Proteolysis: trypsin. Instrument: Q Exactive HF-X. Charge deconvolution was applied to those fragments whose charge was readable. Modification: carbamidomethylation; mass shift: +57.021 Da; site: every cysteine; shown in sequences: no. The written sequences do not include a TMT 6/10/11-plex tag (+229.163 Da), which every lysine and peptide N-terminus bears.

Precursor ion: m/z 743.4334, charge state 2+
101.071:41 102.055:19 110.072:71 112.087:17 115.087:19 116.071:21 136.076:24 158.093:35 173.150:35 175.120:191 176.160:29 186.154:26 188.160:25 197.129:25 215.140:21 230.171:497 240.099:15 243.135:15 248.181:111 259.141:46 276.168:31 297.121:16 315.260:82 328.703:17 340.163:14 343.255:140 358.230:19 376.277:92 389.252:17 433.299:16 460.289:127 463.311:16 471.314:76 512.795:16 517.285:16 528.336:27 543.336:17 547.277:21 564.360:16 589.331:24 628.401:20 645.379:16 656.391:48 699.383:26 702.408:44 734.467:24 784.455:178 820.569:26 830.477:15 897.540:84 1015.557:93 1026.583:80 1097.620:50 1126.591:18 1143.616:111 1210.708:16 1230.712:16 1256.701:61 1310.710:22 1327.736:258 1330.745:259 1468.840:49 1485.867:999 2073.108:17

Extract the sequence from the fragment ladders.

Given a precursor m/z of 743.4334 and a charge of 2+, the neutral mass equals 1484.852 Da.

Starting from water plus a proton (19.018), the y series reads from the C-terminus:
y1 175.120: +156.102 = R
y2 276.168: +101.048 = T
y3 389.252: +113.084 = L/I
y4 460.289: +71.037 = A
y5 589.331: +129.042 = E
y7 830.477: +241.146 = a gap that fits L/I + Q (order open)
y9 1015.557: +185.080 = a gap that fits A + N, or G + Q (order open)
y10 1143.616: +128.059 = Q
MH+ minus the last y ion: 342.24 = L/I with the terminal +229.16

b ladder as read from the N-terminus, with a proton (1.007) as the base:
b1 343.255: +342.248 = L/I with the terminal +229.16
b2 471.314: +128.059 = Q
b3 528.336: +57.022 = G
b4 656.391: +128.055 = Q
b5 784.455: +128.064 = Q
b6 897.540: +113.085 = L/I
b7 1026.583: +129.043 = E
b8 1097.620: +71.037 = A
b9 1210.708: +113.088 = L/I
From the last b ion to the whole peptide (MH+, less water): 257.14 = a gap that fits R + T (order open)

The match is LQGQQLEALTR (calculated mass 1484.851 Da). These steps cannot tell L from I.

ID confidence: 0.99
Annotated peaks: 175.120 = y1 +R | 276.168 = y2 +T | 389.252 = y3 +L | 460.289 = y4 +A | 589.331 = y5 +E | 830.477 = y7 +QL | 1015.557 = y9 +GQ | 1143.616 = y10 +Q | 343.255 = b1 +L | 471.314 = b2 +Q | 528.336 = b3 +G | 656.391 = b4 +Q | 784.455 = b5 +Q | 897.540 = b6 +L | 1026.583 = b7 +E | 1097.620 = b8 +A | 1210.708 = b9 +L | 158.093 = y1-NH3 | 259.141 = y2-NH3 | 1126.591 = y10-NH3 | 315.260 = a1 | 628.401 = a4 | 1485.867 = precursor | 101.071 = imm Q | 102.055 = imm E | 112.087 = imm R-NH3 | 230.171 = whole tag